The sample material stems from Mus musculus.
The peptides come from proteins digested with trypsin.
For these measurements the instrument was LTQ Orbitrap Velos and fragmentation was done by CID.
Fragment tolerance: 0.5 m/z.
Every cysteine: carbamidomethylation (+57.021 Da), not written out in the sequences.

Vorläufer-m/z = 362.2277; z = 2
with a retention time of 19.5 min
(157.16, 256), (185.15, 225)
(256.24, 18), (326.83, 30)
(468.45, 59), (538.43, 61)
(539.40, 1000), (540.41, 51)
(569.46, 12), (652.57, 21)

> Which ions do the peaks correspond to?
- 468.45: y4
- 539.40: y5 +A
- 652.57: y6 +L
- 326.83: y6²⁺
- 185.15: b2 +AL
- 256.24: b3 +A
- 569.46: b6 +EIA
- 157.16: a2
- 540.41: y5+i

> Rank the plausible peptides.
ALAEIAK[+8.0142]
Match confidence: almost certain

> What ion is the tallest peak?
Peak m/z 539.40 -> y5: the last 5 residues (AEIAK), charge 1+.

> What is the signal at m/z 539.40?
The signal at m/z 539.40 corresponds to y5, namely the last 5 residues (AEIAK), charge 1+.

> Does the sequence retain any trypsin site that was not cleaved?
No missed cleavages.

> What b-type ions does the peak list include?
b2, b3 and b6.